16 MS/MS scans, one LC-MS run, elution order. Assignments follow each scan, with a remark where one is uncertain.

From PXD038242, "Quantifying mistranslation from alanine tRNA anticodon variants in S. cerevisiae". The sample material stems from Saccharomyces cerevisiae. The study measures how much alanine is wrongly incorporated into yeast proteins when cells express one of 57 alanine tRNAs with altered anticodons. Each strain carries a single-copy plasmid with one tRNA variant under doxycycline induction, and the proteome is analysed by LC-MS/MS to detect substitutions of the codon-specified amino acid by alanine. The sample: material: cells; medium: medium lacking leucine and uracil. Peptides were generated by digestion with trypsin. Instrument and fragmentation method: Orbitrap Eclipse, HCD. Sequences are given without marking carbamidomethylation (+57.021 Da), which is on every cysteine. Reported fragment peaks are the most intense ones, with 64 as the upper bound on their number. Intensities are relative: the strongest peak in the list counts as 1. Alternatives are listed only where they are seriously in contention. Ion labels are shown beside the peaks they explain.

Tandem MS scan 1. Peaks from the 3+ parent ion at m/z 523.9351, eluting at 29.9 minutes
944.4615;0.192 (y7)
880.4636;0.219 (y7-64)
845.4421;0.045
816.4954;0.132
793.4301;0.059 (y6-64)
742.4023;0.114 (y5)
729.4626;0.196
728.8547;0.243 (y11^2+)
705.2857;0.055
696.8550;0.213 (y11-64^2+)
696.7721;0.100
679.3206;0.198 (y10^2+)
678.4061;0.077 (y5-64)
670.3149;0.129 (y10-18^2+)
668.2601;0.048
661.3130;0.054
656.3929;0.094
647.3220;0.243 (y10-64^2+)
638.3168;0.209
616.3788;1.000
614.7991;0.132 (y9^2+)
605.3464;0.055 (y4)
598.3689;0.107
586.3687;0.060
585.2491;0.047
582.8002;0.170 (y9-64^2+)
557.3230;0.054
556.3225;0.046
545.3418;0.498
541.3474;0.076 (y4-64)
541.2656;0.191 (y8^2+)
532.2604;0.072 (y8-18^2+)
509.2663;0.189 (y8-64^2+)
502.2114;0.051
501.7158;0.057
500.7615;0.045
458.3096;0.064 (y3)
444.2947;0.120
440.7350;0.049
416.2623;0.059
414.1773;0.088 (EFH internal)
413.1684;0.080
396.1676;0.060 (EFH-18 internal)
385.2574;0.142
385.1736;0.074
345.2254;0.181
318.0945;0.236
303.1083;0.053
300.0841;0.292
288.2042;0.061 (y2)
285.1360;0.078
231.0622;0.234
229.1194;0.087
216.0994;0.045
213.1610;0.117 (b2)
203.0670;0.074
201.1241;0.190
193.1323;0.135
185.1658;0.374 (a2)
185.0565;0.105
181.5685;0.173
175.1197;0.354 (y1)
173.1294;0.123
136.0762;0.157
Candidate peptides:
1. IVEFHSDHM[Oxidation]K[Acetyl]IR (confidence 99%)

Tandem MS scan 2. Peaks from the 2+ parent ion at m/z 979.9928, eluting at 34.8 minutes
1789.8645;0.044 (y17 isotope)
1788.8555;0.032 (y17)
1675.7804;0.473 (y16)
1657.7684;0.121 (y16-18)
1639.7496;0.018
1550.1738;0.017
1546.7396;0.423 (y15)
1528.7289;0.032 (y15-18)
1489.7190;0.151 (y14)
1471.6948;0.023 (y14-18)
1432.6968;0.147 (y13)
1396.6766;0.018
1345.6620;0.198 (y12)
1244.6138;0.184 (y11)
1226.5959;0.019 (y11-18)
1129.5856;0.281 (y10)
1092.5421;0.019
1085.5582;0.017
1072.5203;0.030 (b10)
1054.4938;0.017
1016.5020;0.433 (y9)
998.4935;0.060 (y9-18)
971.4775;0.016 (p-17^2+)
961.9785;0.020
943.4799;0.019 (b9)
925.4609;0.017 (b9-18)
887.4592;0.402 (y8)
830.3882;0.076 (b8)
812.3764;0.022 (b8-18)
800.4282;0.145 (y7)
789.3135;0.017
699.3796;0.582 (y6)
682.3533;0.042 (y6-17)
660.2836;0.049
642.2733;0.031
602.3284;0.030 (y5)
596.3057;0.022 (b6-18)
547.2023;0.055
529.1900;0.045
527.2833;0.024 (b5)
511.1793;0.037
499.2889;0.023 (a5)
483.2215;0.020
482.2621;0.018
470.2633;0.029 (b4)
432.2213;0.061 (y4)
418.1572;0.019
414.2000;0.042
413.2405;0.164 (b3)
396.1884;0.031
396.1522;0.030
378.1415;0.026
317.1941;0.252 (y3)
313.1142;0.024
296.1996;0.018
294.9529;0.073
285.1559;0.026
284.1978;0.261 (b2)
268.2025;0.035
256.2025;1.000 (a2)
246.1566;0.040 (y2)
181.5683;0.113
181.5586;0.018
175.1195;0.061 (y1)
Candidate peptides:
1. K[Acetyl]IEGGSTDIESTPK[Acetyl]DAAR (confidence 90%)

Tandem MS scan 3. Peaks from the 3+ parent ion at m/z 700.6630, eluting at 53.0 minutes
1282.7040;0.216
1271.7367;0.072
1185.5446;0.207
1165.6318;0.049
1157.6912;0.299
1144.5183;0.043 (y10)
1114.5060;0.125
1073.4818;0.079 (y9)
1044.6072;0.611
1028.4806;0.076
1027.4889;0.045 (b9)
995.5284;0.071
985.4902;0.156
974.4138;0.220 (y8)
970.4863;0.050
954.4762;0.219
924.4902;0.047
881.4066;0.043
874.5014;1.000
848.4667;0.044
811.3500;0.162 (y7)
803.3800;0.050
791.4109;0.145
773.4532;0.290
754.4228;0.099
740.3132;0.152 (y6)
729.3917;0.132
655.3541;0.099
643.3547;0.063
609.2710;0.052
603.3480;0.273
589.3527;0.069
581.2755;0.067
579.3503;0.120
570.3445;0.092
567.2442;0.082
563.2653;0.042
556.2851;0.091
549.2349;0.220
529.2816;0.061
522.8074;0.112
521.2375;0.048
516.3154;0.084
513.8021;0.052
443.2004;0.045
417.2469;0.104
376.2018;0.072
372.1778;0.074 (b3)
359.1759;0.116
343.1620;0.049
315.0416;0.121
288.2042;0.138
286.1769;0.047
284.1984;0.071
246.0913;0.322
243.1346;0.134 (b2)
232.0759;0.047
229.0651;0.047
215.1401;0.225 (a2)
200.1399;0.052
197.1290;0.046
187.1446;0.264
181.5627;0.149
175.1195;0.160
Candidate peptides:
1. IEEELGDK[Acetyl]AVYAGENFHH (confidence 90%)

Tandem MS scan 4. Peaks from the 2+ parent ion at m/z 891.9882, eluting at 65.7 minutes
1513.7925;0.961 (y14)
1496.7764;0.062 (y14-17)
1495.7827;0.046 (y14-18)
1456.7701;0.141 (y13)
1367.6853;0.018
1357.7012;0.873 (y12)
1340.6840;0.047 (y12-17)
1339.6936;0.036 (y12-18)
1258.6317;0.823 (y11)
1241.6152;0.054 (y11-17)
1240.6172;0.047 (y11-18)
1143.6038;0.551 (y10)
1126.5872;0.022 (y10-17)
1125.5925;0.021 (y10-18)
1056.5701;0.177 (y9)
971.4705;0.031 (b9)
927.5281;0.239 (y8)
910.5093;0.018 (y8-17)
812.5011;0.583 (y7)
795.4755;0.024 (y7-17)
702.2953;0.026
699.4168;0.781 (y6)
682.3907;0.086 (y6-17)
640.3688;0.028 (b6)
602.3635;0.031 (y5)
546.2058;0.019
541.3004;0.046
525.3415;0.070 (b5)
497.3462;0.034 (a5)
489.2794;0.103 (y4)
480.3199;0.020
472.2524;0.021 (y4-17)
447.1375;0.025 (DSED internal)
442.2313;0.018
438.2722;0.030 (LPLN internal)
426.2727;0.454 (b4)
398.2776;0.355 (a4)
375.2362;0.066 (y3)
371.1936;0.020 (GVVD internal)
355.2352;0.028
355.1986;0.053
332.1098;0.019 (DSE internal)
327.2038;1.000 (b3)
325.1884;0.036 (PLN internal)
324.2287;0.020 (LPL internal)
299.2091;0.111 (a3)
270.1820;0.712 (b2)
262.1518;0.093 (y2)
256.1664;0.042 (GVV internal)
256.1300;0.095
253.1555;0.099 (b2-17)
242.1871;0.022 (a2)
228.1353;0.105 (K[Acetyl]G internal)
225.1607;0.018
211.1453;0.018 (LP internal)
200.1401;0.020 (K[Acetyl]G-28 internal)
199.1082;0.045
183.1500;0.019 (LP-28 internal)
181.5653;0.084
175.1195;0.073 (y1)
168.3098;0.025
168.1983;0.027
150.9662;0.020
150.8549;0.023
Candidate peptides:
1. VK[Acetyl]GVVDSEDLPLNLSR (confidence 99%)

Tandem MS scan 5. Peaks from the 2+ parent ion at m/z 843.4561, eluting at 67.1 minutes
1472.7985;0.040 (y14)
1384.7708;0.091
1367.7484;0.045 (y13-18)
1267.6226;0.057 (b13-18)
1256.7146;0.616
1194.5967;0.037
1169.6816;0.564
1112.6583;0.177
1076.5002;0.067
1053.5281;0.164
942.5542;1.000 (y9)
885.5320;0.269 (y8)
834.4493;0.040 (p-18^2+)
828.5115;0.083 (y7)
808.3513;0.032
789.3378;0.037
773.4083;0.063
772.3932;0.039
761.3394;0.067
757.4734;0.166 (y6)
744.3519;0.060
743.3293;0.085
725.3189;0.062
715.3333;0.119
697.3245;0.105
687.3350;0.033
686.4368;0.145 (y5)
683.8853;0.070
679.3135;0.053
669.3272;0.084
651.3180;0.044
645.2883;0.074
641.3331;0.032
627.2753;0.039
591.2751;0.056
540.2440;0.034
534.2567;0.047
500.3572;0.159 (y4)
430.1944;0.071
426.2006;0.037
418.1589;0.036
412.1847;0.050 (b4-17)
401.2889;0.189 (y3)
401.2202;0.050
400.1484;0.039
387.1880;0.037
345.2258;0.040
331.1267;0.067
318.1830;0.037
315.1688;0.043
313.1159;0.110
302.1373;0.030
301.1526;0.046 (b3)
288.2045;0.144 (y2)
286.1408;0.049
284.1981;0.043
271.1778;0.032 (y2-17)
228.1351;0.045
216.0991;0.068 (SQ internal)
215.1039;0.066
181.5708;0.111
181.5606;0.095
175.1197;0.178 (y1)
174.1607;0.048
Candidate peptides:
1. VNSQSGK[Carbamyl]GGAAWVILR (confidence 90%)

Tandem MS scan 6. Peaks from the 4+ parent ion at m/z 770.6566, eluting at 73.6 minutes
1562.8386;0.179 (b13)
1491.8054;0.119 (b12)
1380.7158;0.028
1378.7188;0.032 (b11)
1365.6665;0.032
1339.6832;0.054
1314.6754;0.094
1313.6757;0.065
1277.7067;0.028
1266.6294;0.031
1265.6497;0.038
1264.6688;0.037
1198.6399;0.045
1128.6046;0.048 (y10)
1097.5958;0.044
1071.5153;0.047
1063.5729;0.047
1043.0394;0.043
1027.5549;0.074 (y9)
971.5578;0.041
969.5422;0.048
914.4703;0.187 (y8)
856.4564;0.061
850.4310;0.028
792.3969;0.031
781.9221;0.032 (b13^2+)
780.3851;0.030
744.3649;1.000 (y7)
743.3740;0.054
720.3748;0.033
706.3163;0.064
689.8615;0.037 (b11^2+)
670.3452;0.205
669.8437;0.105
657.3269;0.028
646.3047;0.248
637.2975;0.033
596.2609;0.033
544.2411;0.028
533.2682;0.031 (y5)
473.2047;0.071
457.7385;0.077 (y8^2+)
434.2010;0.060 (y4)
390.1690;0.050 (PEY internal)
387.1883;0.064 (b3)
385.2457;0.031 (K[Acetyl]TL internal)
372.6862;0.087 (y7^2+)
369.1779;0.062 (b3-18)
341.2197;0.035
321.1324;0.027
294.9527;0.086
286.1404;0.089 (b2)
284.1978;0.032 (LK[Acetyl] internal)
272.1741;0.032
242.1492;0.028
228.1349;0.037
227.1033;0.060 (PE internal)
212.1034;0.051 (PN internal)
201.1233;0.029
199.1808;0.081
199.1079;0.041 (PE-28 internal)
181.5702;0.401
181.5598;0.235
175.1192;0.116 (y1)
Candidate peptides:
1. DK[Acetyl]TLK[Acetyl]ICANHIIAPEYTLK[Acetyl]PNVGSDR (confidence 90%)

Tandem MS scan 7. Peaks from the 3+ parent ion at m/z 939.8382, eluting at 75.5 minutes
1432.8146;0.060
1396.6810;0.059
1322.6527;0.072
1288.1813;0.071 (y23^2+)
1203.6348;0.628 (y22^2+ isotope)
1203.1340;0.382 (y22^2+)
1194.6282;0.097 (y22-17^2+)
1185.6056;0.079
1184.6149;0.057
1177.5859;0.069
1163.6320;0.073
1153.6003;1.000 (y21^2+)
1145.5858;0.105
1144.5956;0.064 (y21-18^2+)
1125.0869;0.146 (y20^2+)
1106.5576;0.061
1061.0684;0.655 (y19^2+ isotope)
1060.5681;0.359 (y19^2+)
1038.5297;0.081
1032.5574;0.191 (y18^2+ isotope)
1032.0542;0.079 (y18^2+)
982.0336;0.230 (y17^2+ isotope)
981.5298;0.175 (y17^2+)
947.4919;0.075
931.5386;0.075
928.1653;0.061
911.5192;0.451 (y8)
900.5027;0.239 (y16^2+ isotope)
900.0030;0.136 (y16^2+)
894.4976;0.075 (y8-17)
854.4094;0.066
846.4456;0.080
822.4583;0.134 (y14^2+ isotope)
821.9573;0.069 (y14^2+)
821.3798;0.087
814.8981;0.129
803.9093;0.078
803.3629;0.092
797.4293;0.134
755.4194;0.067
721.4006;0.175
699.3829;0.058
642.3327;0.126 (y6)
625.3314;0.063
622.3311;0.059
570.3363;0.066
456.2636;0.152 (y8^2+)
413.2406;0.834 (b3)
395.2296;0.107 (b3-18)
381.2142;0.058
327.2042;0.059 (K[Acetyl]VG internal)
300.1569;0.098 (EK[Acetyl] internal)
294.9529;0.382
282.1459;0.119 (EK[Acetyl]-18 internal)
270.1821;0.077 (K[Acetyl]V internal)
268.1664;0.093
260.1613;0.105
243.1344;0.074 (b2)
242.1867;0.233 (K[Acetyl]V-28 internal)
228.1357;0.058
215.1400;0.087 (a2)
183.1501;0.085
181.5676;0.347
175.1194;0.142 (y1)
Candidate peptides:
1. LEK[Acetyl]VGEGTYGVVYK[Acetyl]ALDLRPGQGQR (confidence 90%)

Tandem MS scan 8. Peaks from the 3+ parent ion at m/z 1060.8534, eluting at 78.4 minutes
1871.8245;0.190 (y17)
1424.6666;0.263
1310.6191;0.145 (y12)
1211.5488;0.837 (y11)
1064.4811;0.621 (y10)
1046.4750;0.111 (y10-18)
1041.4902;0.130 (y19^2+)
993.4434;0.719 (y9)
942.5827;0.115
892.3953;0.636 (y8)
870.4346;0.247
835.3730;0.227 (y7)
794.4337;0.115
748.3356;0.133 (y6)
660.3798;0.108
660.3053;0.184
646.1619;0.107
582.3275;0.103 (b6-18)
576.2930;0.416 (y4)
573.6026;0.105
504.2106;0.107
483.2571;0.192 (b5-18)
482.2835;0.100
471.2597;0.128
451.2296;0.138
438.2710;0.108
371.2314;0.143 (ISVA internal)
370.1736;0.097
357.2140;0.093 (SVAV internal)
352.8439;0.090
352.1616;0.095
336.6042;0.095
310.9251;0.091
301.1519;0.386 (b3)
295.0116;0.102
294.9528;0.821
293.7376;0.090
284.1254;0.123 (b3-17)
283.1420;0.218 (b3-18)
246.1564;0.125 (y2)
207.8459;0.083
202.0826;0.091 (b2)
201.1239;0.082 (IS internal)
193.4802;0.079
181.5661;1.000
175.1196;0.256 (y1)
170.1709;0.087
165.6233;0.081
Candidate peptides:
1. NSVISVAVANGSPLGPEYN[Deamidated]VFATGSGDCK[Acetyl]AR (confidence 45%)
2. NSVISVAVAN[Deamidated]GSPLGPEYNVFATGSGDCK[Acetyl]AR (confidence 40%)

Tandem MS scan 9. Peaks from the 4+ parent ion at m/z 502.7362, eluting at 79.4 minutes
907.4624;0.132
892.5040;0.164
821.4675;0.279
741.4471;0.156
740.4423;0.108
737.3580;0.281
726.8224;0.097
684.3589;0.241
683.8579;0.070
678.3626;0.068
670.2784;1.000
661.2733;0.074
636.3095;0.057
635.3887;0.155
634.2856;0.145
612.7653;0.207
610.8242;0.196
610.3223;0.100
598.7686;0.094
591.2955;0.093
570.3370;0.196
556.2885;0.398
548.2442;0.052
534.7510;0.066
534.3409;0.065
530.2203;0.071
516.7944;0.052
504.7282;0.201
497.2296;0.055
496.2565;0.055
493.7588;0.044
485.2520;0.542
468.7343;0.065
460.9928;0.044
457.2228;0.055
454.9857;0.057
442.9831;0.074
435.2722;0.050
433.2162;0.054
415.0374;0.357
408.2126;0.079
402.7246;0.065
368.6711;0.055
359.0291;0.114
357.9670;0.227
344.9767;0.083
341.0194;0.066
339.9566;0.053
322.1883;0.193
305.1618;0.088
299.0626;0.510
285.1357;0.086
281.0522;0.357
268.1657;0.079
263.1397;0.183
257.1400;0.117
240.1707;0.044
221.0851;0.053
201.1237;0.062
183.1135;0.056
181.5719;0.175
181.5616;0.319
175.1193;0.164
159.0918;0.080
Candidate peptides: not identified

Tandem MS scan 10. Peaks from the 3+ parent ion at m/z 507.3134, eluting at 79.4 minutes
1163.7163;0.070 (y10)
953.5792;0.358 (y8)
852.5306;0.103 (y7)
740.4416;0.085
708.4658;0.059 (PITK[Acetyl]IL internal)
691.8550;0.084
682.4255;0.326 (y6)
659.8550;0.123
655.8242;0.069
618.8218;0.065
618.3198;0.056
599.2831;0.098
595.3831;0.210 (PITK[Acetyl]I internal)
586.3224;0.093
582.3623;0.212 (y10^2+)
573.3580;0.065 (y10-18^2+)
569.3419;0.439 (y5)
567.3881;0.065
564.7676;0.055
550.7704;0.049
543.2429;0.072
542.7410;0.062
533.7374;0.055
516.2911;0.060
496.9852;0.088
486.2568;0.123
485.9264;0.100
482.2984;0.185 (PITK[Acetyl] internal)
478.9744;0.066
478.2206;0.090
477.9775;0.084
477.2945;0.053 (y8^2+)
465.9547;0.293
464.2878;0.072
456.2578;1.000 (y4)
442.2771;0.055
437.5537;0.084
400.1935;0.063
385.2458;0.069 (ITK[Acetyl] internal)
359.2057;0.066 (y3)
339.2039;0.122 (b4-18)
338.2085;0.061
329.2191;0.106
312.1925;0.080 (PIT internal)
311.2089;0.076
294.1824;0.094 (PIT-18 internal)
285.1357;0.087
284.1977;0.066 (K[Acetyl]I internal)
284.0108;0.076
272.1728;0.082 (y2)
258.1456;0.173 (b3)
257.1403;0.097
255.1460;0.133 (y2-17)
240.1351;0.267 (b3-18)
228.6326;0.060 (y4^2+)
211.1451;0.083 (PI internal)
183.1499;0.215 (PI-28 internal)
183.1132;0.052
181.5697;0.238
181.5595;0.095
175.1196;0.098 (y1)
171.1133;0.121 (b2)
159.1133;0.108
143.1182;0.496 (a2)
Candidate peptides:
1. GISVPITK[Acetyl]ILPSPR (confidence 99%)

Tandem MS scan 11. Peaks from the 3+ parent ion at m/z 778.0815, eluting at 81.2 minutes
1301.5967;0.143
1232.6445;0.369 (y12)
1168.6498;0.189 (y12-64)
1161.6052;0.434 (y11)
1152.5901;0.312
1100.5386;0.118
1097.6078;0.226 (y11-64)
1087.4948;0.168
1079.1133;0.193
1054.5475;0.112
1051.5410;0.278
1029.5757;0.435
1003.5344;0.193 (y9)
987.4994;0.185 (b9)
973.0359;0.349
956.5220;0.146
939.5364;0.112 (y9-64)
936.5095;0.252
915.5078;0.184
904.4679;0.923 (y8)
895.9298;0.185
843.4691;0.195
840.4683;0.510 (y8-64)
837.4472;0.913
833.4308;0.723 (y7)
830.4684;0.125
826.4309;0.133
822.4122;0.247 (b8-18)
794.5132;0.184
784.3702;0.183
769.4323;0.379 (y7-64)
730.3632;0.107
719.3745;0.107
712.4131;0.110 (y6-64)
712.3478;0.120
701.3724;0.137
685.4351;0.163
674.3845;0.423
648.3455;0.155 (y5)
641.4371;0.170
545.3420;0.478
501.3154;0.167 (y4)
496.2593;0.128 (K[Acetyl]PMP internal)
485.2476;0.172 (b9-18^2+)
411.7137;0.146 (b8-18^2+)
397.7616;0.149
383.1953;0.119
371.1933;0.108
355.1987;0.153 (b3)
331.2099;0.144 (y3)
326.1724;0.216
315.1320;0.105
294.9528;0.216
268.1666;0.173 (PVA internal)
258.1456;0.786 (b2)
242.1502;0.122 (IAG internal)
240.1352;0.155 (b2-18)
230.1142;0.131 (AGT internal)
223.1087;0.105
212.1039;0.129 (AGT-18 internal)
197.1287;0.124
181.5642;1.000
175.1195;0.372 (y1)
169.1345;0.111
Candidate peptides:
1. SK[Acetyl]PMPVASFIAGTVAGQM[Oxidation]K[Acetyl]GVR (confidence 90%)

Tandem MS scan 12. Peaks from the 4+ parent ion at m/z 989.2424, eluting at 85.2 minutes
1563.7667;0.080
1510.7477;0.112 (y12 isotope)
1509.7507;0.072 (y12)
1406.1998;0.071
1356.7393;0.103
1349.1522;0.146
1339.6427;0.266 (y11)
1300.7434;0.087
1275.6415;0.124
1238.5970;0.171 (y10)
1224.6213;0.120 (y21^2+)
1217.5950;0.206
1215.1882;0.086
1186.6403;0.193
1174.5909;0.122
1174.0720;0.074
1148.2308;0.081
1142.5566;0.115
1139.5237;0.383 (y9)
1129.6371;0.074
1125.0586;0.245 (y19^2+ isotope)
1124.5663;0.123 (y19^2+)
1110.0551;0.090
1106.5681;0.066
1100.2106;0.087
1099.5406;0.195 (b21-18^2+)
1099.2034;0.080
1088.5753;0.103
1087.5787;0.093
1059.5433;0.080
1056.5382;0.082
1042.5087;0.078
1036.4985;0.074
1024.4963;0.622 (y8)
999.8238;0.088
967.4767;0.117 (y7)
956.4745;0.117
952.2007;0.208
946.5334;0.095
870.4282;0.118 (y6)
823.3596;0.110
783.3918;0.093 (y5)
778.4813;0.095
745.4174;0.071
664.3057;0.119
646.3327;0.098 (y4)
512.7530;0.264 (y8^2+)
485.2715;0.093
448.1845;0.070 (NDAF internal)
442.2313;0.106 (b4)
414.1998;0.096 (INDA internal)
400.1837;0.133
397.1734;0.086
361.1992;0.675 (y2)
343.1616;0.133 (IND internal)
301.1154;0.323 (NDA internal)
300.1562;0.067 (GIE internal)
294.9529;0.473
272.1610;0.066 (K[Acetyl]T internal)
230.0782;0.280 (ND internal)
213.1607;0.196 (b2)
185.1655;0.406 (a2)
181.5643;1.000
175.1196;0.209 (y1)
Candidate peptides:
1. VINDAFGIEEGLM[Oxidation]TTVHSLTATQK[Acetyl]TVDGPSHK[Acetyl]DWR (confidence 40%)

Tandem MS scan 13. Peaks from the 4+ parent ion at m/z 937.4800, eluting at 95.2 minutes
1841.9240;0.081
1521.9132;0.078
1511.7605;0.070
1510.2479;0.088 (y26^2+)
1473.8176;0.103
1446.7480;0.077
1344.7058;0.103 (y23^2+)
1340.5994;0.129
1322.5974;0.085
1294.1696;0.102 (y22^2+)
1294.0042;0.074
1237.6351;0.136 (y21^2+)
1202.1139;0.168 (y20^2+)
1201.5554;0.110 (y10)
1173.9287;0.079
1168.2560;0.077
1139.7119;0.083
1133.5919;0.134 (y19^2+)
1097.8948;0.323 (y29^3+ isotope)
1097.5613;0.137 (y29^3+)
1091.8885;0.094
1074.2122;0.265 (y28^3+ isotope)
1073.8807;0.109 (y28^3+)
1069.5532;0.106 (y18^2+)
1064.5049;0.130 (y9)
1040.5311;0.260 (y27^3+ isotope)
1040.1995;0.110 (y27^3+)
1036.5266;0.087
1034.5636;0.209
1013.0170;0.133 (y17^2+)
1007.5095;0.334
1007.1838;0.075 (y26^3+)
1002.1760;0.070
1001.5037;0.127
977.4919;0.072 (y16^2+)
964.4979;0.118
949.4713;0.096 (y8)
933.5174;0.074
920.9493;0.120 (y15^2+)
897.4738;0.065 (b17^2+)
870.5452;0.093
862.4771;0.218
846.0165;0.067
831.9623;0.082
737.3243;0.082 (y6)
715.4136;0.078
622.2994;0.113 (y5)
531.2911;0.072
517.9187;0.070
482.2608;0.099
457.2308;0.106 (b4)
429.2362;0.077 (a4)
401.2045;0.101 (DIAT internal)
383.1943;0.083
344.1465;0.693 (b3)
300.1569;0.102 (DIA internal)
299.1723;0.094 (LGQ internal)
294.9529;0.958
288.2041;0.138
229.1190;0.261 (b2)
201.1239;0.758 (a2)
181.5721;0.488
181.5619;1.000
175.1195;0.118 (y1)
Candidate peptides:
1. DIDIATVEAMTLAHQLALGQK[Acetyl]NK[Acetyl]HDLVDEGFNR (confidence 70%)

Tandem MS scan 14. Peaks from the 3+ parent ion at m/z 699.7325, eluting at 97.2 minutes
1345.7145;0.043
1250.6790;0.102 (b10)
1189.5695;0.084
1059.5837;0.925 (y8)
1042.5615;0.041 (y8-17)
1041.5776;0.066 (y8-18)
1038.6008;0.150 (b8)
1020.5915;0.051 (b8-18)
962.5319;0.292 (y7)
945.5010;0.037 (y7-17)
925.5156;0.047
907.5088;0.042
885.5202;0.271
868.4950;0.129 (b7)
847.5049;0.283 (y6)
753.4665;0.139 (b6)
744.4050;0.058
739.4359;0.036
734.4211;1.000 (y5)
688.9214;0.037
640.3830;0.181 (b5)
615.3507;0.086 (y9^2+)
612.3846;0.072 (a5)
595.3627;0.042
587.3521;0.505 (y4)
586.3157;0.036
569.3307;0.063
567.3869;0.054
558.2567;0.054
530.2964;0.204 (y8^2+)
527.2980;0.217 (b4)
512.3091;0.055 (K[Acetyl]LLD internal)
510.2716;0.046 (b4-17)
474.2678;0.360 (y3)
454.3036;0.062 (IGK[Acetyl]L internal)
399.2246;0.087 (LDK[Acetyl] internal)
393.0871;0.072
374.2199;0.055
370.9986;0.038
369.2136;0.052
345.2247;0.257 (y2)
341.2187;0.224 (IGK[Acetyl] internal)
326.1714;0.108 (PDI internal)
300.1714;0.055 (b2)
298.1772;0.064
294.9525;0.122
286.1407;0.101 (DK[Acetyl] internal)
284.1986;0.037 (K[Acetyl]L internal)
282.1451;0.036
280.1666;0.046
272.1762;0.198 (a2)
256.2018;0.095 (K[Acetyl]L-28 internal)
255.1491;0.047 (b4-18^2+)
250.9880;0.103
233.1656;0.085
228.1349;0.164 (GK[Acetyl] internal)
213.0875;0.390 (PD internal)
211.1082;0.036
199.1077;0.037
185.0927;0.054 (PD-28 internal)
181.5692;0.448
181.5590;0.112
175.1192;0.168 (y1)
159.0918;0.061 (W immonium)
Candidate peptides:
1. WIGK[Acetyl]LLDK[Acetyl]PDIFLEK[Acetyl]R (confidence 85%)

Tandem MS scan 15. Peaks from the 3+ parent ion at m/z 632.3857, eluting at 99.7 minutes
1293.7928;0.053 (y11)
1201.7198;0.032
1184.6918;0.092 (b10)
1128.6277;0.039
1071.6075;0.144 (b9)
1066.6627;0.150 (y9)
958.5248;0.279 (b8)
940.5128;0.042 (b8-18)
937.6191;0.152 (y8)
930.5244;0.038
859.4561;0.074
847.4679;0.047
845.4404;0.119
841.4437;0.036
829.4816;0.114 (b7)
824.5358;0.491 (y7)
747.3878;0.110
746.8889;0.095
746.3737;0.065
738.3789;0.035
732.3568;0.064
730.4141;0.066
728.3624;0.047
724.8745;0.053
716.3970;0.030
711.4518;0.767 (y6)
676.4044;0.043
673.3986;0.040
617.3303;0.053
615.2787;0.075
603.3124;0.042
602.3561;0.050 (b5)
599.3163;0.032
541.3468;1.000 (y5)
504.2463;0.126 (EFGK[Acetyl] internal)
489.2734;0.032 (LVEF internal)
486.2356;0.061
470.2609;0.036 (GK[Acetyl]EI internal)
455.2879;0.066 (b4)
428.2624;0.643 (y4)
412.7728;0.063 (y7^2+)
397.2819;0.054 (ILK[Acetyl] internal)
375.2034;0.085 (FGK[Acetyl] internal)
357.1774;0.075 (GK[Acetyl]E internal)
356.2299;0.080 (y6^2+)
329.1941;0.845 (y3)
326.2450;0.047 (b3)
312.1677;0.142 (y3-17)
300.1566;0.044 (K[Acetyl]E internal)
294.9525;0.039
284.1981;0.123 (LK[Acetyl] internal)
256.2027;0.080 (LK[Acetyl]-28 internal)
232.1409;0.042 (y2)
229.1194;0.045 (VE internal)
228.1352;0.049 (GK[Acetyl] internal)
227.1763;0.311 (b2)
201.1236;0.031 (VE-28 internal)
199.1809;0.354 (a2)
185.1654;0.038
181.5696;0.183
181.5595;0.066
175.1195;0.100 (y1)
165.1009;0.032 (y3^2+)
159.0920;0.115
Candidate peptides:
1. LLVEFGK[Acetyl]EILK[Acetyl]IVPGR (confidence 90%)

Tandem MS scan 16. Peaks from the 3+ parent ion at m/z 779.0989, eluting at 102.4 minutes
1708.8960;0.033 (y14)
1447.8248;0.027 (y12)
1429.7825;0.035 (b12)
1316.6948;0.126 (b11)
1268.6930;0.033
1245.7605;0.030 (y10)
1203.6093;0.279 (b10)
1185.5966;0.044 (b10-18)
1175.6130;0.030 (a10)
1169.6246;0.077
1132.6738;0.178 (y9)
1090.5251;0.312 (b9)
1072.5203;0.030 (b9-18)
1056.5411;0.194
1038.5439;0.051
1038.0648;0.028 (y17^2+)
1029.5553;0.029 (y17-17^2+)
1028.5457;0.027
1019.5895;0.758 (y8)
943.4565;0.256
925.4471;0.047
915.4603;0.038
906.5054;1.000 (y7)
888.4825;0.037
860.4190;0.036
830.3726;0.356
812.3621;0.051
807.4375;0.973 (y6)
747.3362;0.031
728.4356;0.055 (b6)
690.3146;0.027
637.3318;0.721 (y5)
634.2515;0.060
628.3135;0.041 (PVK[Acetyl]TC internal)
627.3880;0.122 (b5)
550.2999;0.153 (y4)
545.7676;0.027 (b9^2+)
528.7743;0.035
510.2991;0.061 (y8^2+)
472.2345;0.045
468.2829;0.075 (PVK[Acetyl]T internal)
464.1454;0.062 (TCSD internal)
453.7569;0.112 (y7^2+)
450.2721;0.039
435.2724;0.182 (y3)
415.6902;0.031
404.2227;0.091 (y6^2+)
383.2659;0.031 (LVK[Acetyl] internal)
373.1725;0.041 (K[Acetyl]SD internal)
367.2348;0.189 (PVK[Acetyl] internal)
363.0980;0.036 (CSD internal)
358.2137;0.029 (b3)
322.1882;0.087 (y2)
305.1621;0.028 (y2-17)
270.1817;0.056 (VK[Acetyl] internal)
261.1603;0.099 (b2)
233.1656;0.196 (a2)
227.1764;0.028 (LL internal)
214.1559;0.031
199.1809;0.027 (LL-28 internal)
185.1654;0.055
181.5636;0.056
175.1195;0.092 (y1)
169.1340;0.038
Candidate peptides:
1. FLPVK[Acetyl]TCSDLLLVK[Acetyl]SDLFR (confidence 85%)